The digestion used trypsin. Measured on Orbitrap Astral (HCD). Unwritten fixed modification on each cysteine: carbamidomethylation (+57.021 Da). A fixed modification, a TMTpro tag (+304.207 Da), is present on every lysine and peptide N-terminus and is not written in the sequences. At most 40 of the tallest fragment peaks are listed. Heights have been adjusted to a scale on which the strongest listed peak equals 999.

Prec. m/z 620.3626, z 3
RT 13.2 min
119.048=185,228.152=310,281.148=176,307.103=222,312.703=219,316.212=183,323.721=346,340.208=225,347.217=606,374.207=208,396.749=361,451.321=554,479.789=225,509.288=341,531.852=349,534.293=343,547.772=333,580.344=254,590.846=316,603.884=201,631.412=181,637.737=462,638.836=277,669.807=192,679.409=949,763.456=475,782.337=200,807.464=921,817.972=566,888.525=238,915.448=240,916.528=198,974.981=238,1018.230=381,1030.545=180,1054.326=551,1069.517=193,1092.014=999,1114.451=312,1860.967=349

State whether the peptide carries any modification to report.
Yes, this peptide has oxidation on M6.

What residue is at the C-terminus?
That is lysine (K).

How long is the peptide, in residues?
Length: 10 residues.

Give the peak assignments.
y1 +K	451.321
y3 +PM	679.409
y3++	340.208
y4++ +L	396.749
b2 +QF	580.344
b4 +IN	807.464
int LM(ox)L	374.207

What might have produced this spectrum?
QFINLM(ox)LPMK (confidence 99%)

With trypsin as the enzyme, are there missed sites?
Zero.